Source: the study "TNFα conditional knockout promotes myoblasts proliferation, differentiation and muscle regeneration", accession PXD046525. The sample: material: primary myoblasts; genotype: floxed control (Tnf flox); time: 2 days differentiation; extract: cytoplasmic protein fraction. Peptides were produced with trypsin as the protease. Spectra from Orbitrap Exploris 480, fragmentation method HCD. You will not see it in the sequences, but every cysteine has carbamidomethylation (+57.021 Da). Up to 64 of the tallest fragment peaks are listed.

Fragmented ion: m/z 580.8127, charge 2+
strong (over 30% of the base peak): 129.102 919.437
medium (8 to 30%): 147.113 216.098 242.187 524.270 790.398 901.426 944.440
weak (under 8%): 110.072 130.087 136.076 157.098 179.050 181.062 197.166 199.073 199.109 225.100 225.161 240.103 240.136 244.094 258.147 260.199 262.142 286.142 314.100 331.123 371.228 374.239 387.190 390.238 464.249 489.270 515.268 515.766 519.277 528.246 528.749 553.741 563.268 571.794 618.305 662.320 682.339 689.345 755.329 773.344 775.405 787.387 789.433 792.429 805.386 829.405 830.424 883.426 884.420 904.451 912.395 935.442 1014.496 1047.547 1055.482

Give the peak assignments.
147.113 is y1 +K | 260.199 is y2 +L | 374.239 is y3 +N | 489.270 is y4 +N[Deamidated] | 618.305 is y5 +E | 689.345 is y6 +A | 790.398 is y7 +T | 919.437 is y8 +E | 1047.547 is y9 +K | 524.270 is y9++ | 242.187 is b2 +LK | 371.228 is b3 +E | 787.387 is b7 | 901.426 is b8 +N | 1014.496 is b9 +L | 129.102 is y1-H2O | 130.087 is y1-NH3 | 387.190 is y7-NH3++ | 515.268 is y9-H2O++ | 225.161 is b2-NH3 | 883.426 is b8-H2O | 240.136 is KE-H2O internal | 258.147 is KE internal | 515.766 is y9-H2O++ 13C

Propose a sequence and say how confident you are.
LKETAEN[Deamidated]NLK
Assignment confidence: 98%

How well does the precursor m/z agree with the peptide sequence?
theoretical_mz=580.8115; error=+2.0 ppm.

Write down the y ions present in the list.
y1, y2, y3, y4, y5, y6, y7, y8 and y9.

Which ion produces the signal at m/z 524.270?
The ion observed at m/z 524.270 is y9++. It represents the last 9 residues (KETAENNLK), charge 2+.

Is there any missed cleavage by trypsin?
1 left uncut: after K2.